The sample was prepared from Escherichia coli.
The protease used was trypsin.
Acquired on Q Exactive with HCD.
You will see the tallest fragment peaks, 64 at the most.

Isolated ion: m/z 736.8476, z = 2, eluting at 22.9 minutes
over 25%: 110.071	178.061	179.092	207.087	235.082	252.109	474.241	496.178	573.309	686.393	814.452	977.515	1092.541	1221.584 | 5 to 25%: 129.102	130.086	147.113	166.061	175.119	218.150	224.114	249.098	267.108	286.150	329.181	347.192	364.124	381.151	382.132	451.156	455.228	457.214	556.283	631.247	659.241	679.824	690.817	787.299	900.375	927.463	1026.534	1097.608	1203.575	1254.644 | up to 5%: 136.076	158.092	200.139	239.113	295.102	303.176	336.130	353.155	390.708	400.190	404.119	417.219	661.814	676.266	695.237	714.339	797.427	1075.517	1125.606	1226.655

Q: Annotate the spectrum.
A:
110.071	Imm-H
136.076	Imm-Y
158.092	y1-NH3
175.119	y1
224.114	a2
239.113	internal HE-CO
249.098	internal HE-H2O
252.109	b2
267.108	internal HE
286.150	y2-NH3
303.176	y2
353.155	a3
364.124	internal HED-H2O
381.151	b3
382.132	internal HED
400.190	y3-NH3
417.219	y3
457.214	y4-NH3
474.241	y4
496.178	b4
556.283	y5-NH3
573.309	y5
631.247	a5
659.241	b5
679.824	y11++
686.393	y6
787.299	b6
797.427	y7-NH3
814.452	y7
900.375	b7
977.515	y8
1075.517	y9-NH3
1092.541	y9
1203.575	y10-H2O
1221.584	y10

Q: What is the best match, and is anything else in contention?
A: {"[+57.0215]-GHEDYQIVGNQR": 0.85}

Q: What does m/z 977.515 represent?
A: m/z 977.515 is identified as y8, representing the last 8 residues (YQIVGNQR), charge 1+.